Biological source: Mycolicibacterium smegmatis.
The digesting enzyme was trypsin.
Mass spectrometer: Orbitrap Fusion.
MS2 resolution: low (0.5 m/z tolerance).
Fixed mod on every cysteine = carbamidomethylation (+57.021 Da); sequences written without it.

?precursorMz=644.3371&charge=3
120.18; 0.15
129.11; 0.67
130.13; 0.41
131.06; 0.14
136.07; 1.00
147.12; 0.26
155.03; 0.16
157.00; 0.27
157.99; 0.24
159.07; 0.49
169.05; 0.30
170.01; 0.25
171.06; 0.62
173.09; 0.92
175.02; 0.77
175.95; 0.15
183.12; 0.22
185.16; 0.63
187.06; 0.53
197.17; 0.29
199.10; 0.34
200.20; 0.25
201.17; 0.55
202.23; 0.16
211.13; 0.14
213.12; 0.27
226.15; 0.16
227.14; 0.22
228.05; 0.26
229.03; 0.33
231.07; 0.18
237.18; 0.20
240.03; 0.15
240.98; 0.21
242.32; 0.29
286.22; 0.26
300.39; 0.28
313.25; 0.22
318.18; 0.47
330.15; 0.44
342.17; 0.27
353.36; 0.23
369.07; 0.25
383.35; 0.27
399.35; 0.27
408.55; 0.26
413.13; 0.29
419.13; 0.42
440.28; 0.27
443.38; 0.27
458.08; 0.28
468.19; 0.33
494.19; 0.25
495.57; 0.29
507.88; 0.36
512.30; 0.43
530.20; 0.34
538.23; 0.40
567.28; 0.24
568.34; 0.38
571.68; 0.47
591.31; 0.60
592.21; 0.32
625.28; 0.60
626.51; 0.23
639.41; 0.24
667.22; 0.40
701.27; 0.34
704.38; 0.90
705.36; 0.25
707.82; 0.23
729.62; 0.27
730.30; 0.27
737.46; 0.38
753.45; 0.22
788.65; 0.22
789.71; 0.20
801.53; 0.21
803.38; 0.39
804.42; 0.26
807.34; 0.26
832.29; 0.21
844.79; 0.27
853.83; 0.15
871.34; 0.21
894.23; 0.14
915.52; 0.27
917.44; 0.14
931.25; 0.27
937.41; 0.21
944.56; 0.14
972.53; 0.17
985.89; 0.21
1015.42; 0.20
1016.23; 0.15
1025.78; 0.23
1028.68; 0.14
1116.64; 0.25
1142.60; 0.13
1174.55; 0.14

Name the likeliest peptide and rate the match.
TVEEAIGEADIVITATGNK [99%]

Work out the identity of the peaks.
y1-18 = 129.11 | y1 = 147.12 | a2 = 173.09 | b2-18 = 183.12 | b2 = 201.17 | y3 = 318.18 | b3 = 330.15 | y4 = 419.13 | b5 = 530.20 | y6 = 591.31 | b6-18 = 625.28 | y14^2+ = 701.27 | y7 = 704.38 | y7 13C = 705.36 | y16^2+ = 801.53 | y8 = 803.38 | y8 13C = 804.42 | b16^2+ = 807.34 | y18^2+ = 915.52 | b10 = 1015.42 | b10 13C = 1016.23

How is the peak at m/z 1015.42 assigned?
m/z 1015.42 is b10: the first 10 residues (TVEEAIGEAD), charge 1+.